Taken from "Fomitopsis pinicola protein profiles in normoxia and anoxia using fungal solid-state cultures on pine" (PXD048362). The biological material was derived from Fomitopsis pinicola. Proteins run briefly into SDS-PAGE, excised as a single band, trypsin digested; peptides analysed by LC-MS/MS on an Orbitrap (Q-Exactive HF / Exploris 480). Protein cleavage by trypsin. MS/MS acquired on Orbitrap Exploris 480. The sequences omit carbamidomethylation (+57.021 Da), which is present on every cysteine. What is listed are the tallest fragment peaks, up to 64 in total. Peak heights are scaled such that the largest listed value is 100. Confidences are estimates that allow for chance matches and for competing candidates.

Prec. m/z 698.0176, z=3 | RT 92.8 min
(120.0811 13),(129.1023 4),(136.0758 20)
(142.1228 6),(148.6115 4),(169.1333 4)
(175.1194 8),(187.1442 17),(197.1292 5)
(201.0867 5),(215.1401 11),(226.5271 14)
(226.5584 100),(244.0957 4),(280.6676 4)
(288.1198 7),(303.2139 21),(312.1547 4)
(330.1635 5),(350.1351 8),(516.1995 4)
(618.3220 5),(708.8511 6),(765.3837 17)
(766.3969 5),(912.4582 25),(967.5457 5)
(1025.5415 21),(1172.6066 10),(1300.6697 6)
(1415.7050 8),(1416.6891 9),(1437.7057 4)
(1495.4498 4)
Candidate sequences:
* ITDAYLDQFLFFEADKR (prob. 0.99)
PTMs: none
Elemental formula: C98H142N22O29
Calculated mass: 2091.0313 Da
Error: -0.2 ppm
Intensity explained: 55%
Bond coverage: 11 of 16
Neutral mass: 2091.031 Da
Labelled peaks: 912.46 -> y_7, 1025.54 -> y_8, 303.21 -> y_2, 136.08 -> imm(Y), 765.38 -> y_6, 187.14 -> a_2, 120.08 -> imm(F), 215.14 -> b_2, 1172.61 -> y_9, 175.12 -> y_1, 350.14 -> DAY internal, 1415.71 -> y_11, 288.12 -> TDA internal, 1300.67 -> y_10, 618.32 -> y_5, 201.09 -> EA internal, 330.16 -> b_3, 197.13 -> b_2-H2O, 312.15 -> b_3-H2O